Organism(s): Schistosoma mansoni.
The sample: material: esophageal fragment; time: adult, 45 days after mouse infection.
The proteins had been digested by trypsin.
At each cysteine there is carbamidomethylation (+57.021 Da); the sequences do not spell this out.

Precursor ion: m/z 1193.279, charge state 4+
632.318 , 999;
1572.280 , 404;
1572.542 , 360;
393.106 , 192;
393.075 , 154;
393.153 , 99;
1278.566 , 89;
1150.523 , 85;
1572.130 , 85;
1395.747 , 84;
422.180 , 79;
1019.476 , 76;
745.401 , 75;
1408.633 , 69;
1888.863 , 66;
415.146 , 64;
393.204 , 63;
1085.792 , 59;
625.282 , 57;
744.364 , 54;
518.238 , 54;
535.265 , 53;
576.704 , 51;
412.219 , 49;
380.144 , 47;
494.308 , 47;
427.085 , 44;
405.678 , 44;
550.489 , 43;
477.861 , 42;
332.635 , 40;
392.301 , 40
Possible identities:
1) NVEFACNFGQENQSPWFSPNIPSDDPLSWQQMNCLPLSCR - 60%
2) none of these - 40%
What each peak is: internal SPNI (412.219) | internal PSDD (415.146) | y3 (422.180) | y4-NH3 (518.238) | y4 (535.265) | internal PSDDPL (625.282) | y5 (632.318) | y6 (745.401) | y8 (1019.476) | y9 (1150.523) | y10 (1278.566)